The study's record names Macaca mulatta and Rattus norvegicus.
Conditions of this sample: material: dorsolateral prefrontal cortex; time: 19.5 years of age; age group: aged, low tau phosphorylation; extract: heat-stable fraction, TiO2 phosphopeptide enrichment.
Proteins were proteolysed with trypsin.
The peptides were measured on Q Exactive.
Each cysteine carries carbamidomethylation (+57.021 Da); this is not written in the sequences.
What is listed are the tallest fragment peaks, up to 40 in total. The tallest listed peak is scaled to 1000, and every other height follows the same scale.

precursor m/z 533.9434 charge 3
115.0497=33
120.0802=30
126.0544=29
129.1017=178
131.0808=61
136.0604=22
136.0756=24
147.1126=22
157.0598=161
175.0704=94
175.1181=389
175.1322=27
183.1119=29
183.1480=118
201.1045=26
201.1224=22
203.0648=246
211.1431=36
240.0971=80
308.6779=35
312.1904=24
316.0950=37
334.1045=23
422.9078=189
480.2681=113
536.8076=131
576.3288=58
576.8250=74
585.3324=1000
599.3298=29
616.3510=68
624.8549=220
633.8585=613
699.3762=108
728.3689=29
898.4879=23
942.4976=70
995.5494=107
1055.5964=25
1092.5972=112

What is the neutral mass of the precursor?
1598.808 Da = 3 × (m/z − 1.00728).

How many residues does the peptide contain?
Its length is 14 residues.

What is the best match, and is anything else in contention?
SDMPPLTLEGIRDR
Probability: 0.99

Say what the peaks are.
a2	175.0704
y1	175.1181
internal PL-CO	183.1480
b2	203.0648
internal PL	211.1431
y5^2+	308.6779
internal PLT	312.1904
b3-H2O	316.0950
b3	334.1045
y11^3+	422.9078
y8^2+	480.2681
y9^2+	536.8076
y10-H2O^2+	576.3288
y10-NH3^2+	576.8250
y10^2+	585.3324
y5-NH3	599.3298
y5	616.3510
y11-H2O^2+	624.8549
y11^2+	633.8585
y12^2+	699.3762
y6-NH3	728.3689
y8-NH3	942.4976